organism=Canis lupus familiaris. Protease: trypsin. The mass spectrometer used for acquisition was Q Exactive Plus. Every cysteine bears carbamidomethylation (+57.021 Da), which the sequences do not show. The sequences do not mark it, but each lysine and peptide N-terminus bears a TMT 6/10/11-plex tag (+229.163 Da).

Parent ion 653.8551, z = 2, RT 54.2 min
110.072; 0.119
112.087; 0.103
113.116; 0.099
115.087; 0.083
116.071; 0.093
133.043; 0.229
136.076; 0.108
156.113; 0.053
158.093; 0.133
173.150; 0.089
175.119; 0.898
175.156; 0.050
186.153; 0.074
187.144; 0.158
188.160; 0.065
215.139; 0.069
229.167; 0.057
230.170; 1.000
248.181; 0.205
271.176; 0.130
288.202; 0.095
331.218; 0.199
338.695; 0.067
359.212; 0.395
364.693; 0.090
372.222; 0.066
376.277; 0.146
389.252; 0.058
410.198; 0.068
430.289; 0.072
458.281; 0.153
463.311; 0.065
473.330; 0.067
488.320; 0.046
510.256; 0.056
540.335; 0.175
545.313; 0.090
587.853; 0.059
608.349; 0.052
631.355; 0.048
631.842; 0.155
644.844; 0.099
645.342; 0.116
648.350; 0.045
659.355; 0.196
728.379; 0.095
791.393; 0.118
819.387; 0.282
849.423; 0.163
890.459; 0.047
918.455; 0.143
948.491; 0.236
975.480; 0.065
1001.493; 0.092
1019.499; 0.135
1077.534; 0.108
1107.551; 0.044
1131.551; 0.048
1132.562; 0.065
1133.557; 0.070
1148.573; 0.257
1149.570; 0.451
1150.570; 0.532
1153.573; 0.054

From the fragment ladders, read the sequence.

The precursor sits at m/z 653.8551 with charge 2+, so the neutral mass is 1305.696 Da.

We read the y series from the C-terminus, starting from water plus a proton (19.018):
y1 175.119: +156.101 = R
y2 288.202: +113.083 = L/I
y3 389.252: +101.050 = T
y4 488.320: +99.068 = V
y5 648.350: +160.030 = C(+57.02)
y7 849.423: +201.073 = a gap that may be N + S (this step gives no order)
y8 948.491: +99.068 = V
End of the y ladder to MH+: 358.21 = E with the terminal +229.16

b fragments, read from the N-terminus, starting with one proton (1.007):
b1 359.212: +358.205 = E with the terminal +229.16
b2 458.281: +99.069 = V
b3 545.313: +87.032 = S
b4 659.355: +114.042 = N
b5 819.387: +160.032 = C(+57.02)
b6 918.455: +99.068 = V
b7 1019.499: +101.044 = T
Remainder from the last b ion to MH+ minus water: 269.19 = a gap that may be L/I + R (this step gives no order)

Matched to EVSNCVTIR, 1305.691 Da calc. Caveat: nothing in these steps tells L from I.

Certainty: firm, 99%
Ions assigned:
175.119: y1 +R
288.202: y2 +I
389.252: y3 +T
488.320: y4 +V
648.350: y5 +C
849.423: y7 +SN
948.491: y8 +V
359.212: b1 +E
458.281: b2 +V
545.313: b3 +S
659.355: b4 +N
819.387: b5 +C
918.455: b6 +V
1019.499: b7 +T
158.093: y1-NH3
271.176: y2-NH3
372.222: y3-NH3
1001.493: b7-H2O
331.218: a1
430.289: a2
791.393: a5
890.459: a6
644.844: parent-H2O²⁺
645.342: parent-NH3²⁺
187.144: int. TI-CO
215.139: int. TI
112.087: R-NH3 immonium
133.043: C(cam) immonium
230.170: tag ion